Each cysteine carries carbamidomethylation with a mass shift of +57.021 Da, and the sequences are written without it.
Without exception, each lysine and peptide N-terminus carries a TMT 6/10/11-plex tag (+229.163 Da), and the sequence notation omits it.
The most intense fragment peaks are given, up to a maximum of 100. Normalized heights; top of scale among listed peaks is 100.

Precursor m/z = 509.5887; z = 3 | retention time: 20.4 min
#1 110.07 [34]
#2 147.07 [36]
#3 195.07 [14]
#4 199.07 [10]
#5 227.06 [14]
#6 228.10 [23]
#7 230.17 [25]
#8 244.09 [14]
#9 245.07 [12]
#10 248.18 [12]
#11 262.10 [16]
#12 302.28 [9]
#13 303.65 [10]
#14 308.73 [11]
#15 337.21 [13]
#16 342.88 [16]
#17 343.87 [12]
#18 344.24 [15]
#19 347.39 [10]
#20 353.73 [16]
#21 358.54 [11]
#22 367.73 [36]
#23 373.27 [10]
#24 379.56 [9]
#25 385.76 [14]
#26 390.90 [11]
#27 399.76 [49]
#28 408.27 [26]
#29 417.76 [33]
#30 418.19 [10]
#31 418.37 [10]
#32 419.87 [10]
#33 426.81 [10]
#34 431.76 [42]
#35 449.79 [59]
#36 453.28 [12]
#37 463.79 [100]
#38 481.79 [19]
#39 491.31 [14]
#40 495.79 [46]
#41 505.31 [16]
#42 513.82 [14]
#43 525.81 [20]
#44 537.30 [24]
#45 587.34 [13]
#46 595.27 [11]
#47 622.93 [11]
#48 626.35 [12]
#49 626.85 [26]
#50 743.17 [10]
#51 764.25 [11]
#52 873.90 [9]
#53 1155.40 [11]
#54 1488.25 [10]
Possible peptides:
1. M(+15.99)KQQM(+15.99)QDQ (prob. 0.99)
Elemental formula: C56[13C]8H109N15[15N]2O21S2
Bonds covered: 5 of 7
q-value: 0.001
Source protein: Septin-5 (Septin5, Q9Z2Q6)
Residues: 362-369
Annotation: b4++ 495.79, b3++ 431.76, y1 147.07, b2++ 367.73, tag ion 230.17, y2 262.10, y2-H2O 244.09, y2-NH3 245.07

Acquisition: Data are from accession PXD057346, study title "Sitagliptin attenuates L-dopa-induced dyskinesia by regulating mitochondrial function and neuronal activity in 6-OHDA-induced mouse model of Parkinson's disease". organism=Mus musculus. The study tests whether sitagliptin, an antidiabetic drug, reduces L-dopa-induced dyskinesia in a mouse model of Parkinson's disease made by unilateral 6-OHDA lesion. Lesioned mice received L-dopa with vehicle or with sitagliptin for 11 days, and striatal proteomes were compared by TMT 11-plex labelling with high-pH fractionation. The sample: run type: fraction series; material: striatum; mixed conditions: vehicle + L-dopa and sitagliptin + L-dopa; fraction: fraction 01. Digestion protease: trypsin. Instrument: Orbitrap Exploris 240 (fragmentation by HCD).